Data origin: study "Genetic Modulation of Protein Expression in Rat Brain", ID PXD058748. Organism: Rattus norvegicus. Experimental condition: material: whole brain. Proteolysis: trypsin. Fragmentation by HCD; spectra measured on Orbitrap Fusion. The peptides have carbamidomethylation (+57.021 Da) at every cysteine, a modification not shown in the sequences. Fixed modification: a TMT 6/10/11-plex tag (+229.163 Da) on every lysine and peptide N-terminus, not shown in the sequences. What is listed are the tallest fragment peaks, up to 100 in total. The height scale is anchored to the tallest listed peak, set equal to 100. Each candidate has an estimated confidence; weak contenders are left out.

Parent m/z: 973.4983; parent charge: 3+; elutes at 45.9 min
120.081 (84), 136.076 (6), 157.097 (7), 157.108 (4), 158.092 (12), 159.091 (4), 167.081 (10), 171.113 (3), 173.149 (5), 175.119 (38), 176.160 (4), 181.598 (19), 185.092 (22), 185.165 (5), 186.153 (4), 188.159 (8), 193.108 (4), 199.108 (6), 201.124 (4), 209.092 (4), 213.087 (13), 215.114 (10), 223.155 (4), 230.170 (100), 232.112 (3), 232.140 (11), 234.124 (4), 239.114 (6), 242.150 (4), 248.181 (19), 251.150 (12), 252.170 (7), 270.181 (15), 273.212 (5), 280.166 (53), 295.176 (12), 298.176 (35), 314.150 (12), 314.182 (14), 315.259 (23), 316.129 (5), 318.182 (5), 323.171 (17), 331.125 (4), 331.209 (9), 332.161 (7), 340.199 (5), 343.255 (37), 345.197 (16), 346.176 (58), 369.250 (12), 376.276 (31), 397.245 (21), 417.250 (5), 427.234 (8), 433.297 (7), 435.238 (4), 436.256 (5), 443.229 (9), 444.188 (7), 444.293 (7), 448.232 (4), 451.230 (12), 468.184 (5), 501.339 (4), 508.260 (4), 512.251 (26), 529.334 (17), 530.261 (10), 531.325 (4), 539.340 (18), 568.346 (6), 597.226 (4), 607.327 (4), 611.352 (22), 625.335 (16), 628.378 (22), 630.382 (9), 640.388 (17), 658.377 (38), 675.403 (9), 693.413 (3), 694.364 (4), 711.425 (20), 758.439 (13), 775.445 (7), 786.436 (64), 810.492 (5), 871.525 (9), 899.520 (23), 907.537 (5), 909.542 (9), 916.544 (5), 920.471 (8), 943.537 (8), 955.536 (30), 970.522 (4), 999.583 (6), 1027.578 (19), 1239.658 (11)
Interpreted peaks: 136.076 -> imm. Y | 159.091 -> imm. W | 230.170 -> tag ion | 315.259 -> a1 | 331.125 -> int. TND | 343.255 -> b1 | 376.276 -> y1 | 444.188 -> int. WEQ | 468.184 -> int. HTND | 501.339 -> a2 | 529.334 -> b2 | 539.340 -> y2 | 630.382 -> a3 | 640.388 -> y3 | 658.377 -> b3 | 693.413 -> y4-H2O | 711.425 -> y4 | 758.439 -> a4 | 786.436 -> b4 | 810.492 -> y5 | 871.525 -> a5 | 899.520 -> b5 | 970.522 -> y6 | 999.583 -> a6 | 1027.578 -> b6 | 1239.658 -> b8
Best hit: IWEQIQPDLHTNDECVATYK
Assignment confidence: almost certain
Modifications: only the fixed ones; Molecular formula: C124[13C]8H202N30[15N]2O40S; Calculated mass: 2917.4686 Da; Error: +1.5 ppm; Share of listed intensity explained: 36%; Backbone bonds with an ion: 13 of 19; Protein match: Aminoacyl tRNA synthetase complex-interacting multifunctional protein 1 (Aimp1, Q4G079); Organism: Rattus norvegicus; Observed mass: 2917.473 Da